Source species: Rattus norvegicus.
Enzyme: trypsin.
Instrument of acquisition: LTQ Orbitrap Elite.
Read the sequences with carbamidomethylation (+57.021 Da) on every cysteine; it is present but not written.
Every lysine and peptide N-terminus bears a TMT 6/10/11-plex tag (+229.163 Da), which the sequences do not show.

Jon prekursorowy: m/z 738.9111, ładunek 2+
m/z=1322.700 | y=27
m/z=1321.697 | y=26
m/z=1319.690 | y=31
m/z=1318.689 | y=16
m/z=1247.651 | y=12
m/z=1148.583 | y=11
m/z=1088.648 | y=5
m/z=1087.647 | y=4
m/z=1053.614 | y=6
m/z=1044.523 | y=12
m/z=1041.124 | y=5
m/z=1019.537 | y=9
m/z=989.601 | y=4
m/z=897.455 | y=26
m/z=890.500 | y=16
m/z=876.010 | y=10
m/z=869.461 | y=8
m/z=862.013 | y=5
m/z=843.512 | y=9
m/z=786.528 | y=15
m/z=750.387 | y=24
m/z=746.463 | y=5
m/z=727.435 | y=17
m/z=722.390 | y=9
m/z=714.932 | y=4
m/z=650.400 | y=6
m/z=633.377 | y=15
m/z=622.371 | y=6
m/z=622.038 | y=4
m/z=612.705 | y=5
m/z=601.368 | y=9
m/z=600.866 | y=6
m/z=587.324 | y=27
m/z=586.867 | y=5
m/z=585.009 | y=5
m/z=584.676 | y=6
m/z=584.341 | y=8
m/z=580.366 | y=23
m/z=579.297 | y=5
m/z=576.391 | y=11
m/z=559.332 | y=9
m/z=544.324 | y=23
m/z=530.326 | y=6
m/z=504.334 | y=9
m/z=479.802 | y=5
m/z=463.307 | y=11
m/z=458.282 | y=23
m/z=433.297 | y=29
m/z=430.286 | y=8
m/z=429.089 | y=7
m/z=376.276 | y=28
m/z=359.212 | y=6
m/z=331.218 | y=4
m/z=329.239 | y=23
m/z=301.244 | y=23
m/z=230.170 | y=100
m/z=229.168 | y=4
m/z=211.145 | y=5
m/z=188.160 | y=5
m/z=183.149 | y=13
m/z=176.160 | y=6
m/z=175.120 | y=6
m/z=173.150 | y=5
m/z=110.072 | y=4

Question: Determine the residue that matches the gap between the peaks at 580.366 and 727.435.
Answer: The step is 147.069; phenylalanine (F) has residue mass 147.068 and matches it.

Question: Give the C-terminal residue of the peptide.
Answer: K, lysine.

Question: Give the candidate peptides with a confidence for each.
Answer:
#1 VEEYFFGK (confident)

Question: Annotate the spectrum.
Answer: 230.17 is tag ion, 301.24 is a1, 329.24 is b1, 376.28 is y1, 430.29 is a2, 433.30 is y2, 458.28 is b2, 559.33 is a3, 580.37 is y3, 587.32 is b3, 722.39 is a4, 727.44 is y4, 750.39 is b4, 869.46 is a5, 890.50 is y5, 897.46 is b5, 1019.54 is y6, 1044.52 is b6, 1148.58 is y7

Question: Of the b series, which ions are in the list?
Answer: b1, b2, b3, b4, b5 and b6.